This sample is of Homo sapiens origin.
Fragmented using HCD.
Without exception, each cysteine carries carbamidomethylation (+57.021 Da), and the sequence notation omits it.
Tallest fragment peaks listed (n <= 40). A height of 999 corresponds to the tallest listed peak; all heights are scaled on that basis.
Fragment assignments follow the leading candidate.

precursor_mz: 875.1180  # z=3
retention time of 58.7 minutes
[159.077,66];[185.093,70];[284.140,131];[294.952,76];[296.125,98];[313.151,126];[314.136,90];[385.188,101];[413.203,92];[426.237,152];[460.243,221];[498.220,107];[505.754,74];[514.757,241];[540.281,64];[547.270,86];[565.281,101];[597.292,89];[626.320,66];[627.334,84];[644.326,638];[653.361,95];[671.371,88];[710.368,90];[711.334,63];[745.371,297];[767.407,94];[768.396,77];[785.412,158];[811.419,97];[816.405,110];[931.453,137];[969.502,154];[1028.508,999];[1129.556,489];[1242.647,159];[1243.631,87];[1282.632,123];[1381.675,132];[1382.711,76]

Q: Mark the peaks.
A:
460.243	y4
547.270	y5
644.326	y6
745.371	y7
931.453	y8
1028.508	y9
514.757	y9^2
1129.556	y10
565.281	y10^2
1242.647	y11
159.077	b2
671.371	b8
785.412	b9
969.502	b11
1282.632	b14
626.320	y6-18
505.754	y9-18^2
313.151	b4-18
426.237	b5-18
540.281	b7-18
653.361	b8-18
767.407	b9-18
768.396	b9-17
185.093	int PS
284.140	int PW
296.125	int PSE-18
314.136	int PSE
385.188	int TPW
413.203	int PSEV
498.220	int PSPSE
597.292	int PSPSEV
627.334	int PSEVIT

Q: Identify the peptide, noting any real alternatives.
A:
* SAATLGGLNPSPSEVITPWTPSPSEK: 0.99

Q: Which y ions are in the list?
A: y4, y5, y6, y7, y8, y9, y10 and y11.

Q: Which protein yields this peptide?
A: Smoothelin-like protein 2 (SMTNL2, Q2TAL5), residues 220 to 245.